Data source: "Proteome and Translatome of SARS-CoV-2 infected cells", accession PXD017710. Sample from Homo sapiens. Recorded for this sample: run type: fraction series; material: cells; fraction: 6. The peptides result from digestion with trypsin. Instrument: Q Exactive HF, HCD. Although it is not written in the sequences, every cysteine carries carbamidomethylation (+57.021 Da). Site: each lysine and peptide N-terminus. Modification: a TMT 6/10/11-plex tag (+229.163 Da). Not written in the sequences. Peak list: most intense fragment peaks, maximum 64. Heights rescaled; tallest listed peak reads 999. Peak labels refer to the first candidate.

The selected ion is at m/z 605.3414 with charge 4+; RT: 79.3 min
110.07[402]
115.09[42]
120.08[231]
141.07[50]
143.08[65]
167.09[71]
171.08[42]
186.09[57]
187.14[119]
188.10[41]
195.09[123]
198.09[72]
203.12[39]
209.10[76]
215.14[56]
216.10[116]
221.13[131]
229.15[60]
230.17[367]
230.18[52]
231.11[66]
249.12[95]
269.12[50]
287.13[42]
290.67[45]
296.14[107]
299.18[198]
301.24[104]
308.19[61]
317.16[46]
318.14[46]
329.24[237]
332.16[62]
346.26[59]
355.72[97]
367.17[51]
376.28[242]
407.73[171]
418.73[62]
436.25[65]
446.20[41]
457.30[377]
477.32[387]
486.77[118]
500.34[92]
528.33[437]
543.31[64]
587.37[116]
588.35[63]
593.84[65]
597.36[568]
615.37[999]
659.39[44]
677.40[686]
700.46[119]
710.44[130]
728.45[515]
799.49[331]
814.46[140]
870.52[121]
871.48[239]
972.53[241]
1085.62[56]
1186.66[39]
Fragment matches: immonium H 110.07 | internal AA-CO 115.09 | immonium F 120.08 | internal AA 143.08 | internal GH-CO 167.09 | internal AN 186.09 | internal TI-CO 187.14 | internal NT-CO 188.10 | internal GH 195.09 | internal NT-H2O 198.09 | internal HA 209.10 | internal TI 215.14 | internal NT 216.10 | internal TF-CO 221.13 | tag ion 230.17 | internal TF-H2O 231.11 | internal TF 249.12 | internal QAS-H2O 269.12 | internal QAS 287.13 | internal TGH 296.14 | a1 301.24 | b1 329.24 | internal TGHA 367.17 | y1 376.28 | y5²⁺ 407.73 | y6²⁺ 436.25 | b2 457.30 | y2 477.32 | y7²⁺ 486.77 | a3 500.34 | b3 528.33 | y8²⁺ 543.31 | a4 587.37 | y3-H2O 588.35 | y9²⁺ 593.84 | b4-H2O 597.36 | b4 615.37 | y4-H2O 659.39 | y4 677.40 | a5 700.46 | b5-H2O 710.44 | b5 728.45 | b6 799.49 | y5 814.46 | b7 870.52 | y6 871.48 | y7 972.53 | b9 1085.62 | y9 1186.66
Possible identities: {"VQASLAANTFTITGHAETK": 0.99}
Chemical formula: C101[13C]8H178N26[15N]2O33
Calculated mass: 2417.3320 Da
Precursor error: +1.8 ppm
Bonds covered: 16 of 18
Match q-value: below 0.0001
From protein: Transcription factor BTF3 (BTF3, P20290)
Position in protein: 123-141
Protein's organism: Homo sapiens
Precursor neutral mass: 2417.336 Da
Stretches of unproven order: N8-T9, A16-E17